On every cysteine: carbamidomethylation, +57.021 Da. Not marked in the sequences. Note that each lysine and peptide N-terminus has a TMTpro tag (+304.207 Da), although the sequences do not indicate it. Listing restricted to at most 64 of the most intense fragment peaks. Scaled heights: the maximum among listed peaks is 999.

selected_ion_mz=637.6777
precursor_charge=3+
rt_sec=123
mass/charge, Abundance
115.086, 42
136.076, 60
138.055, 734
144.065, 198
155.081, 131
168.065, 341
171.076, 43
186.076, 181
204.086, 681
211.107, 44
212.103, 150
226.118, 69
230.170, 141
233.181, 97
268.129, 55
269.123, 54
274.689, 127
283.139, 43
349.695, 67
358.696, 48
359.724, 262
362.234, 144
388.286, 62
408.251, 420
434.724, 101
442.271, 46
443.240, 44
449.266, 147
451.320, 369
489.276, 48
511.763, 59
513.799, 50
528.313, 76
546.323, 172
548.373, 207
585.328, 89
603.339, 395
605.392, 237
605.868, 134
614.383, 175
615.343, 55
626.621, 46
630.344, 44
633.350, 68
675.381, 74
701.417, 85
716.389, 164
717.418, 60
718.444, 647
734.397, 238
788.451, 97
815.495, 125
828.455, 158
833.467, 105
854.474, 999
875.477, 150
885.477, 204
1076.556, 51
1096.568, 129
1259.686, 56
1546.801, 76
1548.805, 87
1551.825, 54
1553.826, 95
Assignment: GSPSTVSSSYK and O-linked sugar of composition HexNAc1 (+203.079 Da), position not fixed by the fragments
Posterior probability: 0.90
Neutral mass: 1910.011 Da
Interpreted peaks: 136.076: Imm-Y, 138.055: HexNAc fragment, 144.065: HexNAc fragment, 168.065: HexNAc-2H2O, 186.076: HexNAc-H2O, 204.086: HexNAc, 362.234: b1, 449.266: b2, 451.320: y1, 528.313: b3-18, 546.323: b3, 614.383: y2, 615.343: b4-18, 630.344: y9^2, 633.350: b4, 701.417: y3, 716.389: b5-18, 734.397: b5, 788.451: y4, 833.467: b6, 854.474: Y0^2, 875.477: y5, 1076.556: b9-18, 1259.686: y9

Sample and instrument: This sample is of Homo sapiens origin. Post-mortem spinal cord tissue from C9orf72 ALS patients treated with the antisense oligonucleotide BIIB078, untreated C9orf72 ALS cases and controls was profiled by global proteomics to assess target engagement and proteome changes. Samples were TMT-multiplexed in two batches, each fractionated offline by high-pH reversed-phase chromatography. Sample details: run type: fraction series; material: spinal cord tissue; extract: high-pH reversed-phase peptide fraction; fraction: 86. The digest was prepared with trypsin. Spectra were acquired by HCD fragmentation; the instrument was Orbitrap Astral.